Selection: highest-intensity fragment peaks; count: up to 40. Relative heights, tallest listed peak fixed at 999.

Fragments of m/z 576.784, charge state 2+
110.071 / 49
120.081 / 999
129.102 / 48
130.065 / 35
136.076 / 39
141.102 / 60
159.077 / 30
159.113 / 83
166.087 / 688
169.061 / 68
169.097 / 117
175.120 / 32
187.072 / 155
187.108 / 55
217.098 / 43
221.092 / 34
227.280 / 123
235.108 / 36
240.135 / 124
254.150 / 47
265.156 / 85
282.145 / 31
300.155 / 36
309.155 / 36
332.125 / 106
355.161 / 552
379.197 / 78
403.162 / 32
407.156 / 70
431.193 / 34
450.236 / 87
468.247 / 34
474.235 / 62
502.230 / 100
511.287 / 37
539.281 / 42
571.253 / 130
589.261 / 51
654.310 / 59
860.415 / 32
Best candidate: EGLPAADFSVF 0.99
Modified residues: none | Share of listed intensity explained: 80% | Backbone bonds with an ion: 7 of 10 | Observed mass: 1151.553 Da | Residues the ladder does not order: E1-G2, P4-A5, F8-S9
Peak annotations:
110.071 / 49 unknown
120.081 / 999 immonium F
129.102 / 48 unknown
130.065 / 35 unknown
136.076 / 39 unknown
141.102 / 60 internal PA-28
159.077 / 30 a2
159.113 / 83 internal SV-28
166.087 / 688 y1
169.061 / 68 b2-18
169.097 / 117 internal PA
175.120 / 32 unknown
187.072 / 155 b2
187.108 / 55 internal SV
217.098 / 43 internal FS-18
221.092 / 34 unknown
227.280 / 123 unknown
235.108 / 36 internal FS
240.135 / 124 internal PAA
254.150 / 47 unknown
265.156 / 85 y2
282.145 / 31 b3-18
300.155 / 36 b3
309.155 / 36 unknown
332.125 / 106 unknown
355.161 / 552 internal PAAD
379.197 / 78 b4-18
403.162 / 32 unknown
407.156 / 70 unknown
431.193 / 34 unknown
450.236 / 87 b5-18
468.247 / 34 b5
474.235 / 62 unknown
502.230 / 100 internal PAADF
511.287 / 37 a6
539.281 / 42 b6
571.253 / 130 unknown
589.261 / 51 internal PAADFS
654.310 / 59 b7
860.415 / 32 unknown

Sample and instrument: The enzyme used for digestion was trypsin. Tandem mass spectra were obtained by HCD.